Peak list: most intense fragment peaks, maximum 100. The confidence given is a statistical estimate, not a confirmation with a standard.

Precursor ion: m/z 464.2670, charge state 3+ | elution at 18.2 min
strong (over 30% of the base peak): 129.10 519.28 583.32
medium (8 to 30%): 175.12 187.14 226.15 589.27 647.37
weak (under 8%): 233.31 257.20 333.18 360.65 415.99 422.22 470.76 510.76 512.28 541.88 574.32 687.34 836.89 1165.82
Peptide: PKKPPRPQEGTR, 99%
Monoisotopic mass: 1389.7841 Da
Share of listed intensity explained: 70%
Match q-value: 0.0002
Source protein: Testis-expressed protein 2 (TEX2, Q8IWB9)
Specificity: one end was not made by the enzyme
Order not fixed by the main ion series: P7-E9, G10-T11
Peak annotations: 175.12 [y_1+]; 333.18 [y_3+]; 687.34 [y_6+]; 422.22 [y_7++]; 470.76 [y_8++]; 519.28 [y_9++]; 583.32 [y_10++]; 647.37 [y_11++]; 226.15 [b_2+]; 510.76 [y_9-NH3++]; 574.32 [y_10-H2O++]; 257.20 [internal-KK]

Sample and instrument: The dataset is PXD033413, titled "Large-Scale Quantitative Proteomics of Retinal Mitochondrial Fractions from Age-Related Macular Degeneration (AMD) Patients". organism=Homo sapiens. Sample details: material: retinal pigment epithelium, organelle-enriched fraction; clinical group: early AMD (Minnesota Grading System stage 2). Proteins were subjected to digestion with trypsin. Acquisition instrument: Orbitrap Fusion Lumos.